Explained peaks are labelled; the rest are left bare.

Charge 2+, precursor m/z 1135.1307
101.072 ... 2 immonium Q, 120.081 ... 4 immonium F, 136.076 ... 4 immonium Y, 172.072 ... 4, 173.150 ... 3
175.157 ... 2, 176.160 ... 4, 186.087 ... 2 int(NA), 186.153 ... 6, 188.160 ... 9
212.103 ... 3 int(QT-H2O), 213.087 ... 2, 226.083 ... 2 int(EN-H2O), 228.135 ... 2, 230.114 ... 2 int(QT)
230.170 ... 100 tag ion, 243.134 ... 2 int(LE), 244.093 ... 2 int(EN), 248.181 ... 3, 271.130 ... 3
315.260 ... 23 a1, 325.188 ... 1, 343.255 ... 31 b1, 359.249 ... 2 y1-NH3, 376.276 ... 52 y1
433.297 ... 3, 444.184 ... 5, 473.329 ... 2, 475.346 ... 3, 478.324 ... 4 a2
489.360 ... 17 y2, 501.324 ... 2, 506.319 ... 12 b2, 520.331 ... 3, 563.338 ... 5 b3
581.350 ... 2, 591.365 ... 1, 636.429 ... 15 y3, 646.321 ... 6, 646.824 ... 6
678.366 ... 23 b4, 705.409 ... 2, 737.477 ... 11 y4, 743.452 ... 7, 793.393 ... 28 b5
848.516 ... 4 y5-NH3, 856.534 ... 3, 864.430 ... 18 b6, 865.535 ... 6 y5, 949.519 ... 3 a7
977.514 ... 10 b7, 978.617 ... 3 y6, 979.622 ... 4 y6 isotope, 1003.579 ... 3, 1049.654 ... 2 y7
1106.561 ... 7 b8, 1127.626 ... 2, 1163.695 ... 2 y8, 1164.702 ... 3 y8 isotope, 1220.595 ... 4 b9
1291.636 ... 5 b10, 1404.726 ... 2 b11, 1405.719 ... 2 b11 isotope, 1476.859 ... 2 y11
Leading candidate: (tmt)-LYGDDALENALQTFIK(tmt)
Confidence: 0.99
Next best: n/a
PTMs: a TMT 6/10/11-plex tag on the N-terminus and a TMT 6/10/11-plex tag on K16 | Calculated mass: 2268.2407 Da | Error: +2.7 ppm | Explained intensity: 82% | Bond coverage: 15 of 15 | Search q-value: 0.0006 | From protein: Exportin-7 (Xpo7, Q9EPK7) | Organism: Mus musculus

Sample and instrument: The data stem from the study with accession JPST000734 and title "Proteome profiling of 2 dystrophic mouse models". The sample analysed here came from Mus musculus. Sample details: strain: C57BL/6 background; material: tibialis anterior muscle; health: mixed: healthy and Duchenne muscular dystrophy models; time: 80 weeks of age; multiplexed genotypes: wild type, mdx, mdx52 (3 mice each); fraction: IEF fraction 18. Cleaved with trypsin. Instrument and fragmentation method: Q Exactive, HCD.